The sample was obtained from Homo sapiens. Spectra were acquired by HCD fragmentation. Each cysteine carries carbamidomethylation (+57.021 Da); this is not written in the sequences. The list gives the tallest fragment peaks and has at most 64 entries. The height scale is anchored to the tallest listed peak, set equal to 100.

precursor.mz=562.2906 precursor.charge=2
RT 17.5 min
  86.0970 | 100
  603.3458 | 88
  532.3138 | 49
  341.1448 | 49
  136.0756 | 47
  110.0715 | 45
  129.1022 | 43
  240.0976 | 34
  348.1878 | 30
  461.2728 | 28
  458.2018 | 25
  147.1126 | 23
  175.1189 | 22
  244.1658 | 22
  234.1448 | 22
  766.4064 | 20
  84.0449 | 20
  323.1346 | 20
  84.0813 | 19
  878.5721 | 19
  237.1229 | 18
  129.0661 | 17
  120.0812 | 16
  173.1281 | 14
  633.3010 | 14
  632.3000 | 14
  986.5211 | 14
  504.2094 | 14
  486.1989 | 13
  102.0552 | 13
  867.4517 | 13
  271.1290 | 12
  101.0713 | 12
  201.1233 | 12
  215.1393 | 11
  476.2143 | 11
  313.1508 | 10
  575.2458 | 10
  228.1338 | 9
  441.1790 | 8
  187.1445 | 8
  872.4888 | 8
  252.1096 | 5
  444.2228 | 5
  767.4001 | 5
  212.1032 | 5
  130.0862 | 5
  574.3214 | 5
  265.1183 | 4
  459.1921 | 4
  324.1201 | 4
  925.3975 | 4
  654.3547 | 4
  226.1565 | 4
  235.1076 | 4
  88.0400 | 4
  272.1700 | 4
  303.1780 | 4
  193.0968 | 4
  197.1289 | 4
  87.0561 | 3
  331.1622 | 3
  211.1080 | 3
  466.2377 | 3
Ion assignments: 147.1126 [y1], 234.1448 [y2], 348.1878 [y3], 461.2728 [y4], 532.3138 [y5], 603.3458 [y6], 766.4064 [y7], 867.4517 [y8], 129.1022 [y1-H2O], 130.0862 [y1-NH3], 331.1622 [y3-NH3], 240.0976 [b2-NH3], 341.1448 [b3-NH3], 504.2094 [b4-NH3], 575.2458 [b5-NH3], 101.0713 [a1], 228.1338 [internal-LN], 235.1076 [internal-YA], 237.1229 [internal-TY-CO], 265.1183 [internal-TY], 84.0449 [immonium Q-NH3], 84.0813 [immonium K-NH3], 86.0970 [immonium L/I], 87.0561 [immonium N], 136.0756 [immonium Y]
Rank 1: QQTYAALNSK
Conf.: 0.99
Formula: C48H78N14O17
Error: -0.3 ppm
Cleavages seen: 8 of 9
Source protein: Ras GTPase-activating-like protein IQGAP1 (IQGAP1, P46940)
Position in protein: 1507-1516
Taxon: Homo sapiens
Precursor neutral mass: 1122.567 Da
Residues whose order the peaks leave open: none